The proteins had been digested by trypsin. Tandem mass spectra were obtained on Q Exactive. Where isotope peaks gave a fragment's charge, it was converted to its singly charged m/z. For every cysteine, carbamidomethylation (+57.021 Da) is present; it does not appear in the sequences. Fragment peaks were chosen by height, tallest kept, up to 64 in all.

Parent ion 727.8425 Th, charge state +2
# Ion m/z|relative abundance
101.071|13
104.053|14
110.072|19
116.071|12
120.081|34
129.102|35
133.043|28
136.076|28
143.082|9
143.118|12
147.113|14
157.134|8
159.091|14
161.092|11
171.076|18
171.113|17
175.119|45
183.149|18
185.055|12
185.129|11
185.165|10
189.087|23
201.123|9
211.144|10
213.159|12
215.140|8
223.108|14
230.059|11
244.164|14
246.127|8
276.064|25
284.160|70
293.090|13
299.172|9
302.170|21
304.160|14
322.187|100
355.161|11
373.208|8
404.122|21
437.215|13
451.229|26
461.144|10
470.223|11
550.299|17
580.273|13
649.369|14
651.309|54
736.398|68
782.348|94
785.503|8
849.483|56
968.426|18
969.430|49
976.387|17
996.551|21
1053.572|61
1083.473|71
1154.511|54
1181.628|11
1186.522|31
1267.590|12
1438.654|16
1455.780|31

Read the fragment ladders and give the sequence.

Precursor neutral mass is 1453.670 Da (m/z 727.8425, charge state 2+).

The y-ion series, read from the C-terminus, with a start of 19.018 (water plus a proton):
y1 175.119: +156.101 = R
y2 304.160: +129.041 = E
y3 451.229: +147.069 = F
y4 580.273: +129.044 = E
y5 651.309: +71.036 = A
y6 782.348: +131.039 = M
y7 968.426: +186.078 = W
Gap from the last y ion to MH+: 486.25 = a gap, not read here

From the N-terminus, the b series, with one proton (1.007) as its origin:
b2 189.087: +188.080 = possibly G + M, or S + T
b3 302.170: +113.083 = L/I
b4 373.208: +71.038 = A

Between the cleavages of b 373.208 and y 968.426, by the precursor mass: 114.05 = N

Sequence with mass gaps: [188.080]LANWMAEFER. Each L may be isoleucine.

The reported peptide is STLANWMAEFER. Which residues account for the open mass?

ST accounts for the 188.080 gap (calc. 188.080).
Calculated mass 1453.666 Da; observed 1453.670 Da.

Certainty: 99%
Annotation: y1 +R 175.119 | y2 +E 304.160 | y3 +F 451.229 | y4 +E 580.273 | y5 +A 651.309 | y6 +M 782.348 | y7 +W 968.426 | b2 +ST 189.087 | b3 +L 302.170 | b4 +A 373.208 | b2-H2O 171.076 | b3-H2O 284.160 | b5-NH3 470.223 | a2 161.092 | internal LAN 299.172 | immonium M 104.053 | immonium F 120.081 | immonium W 159.091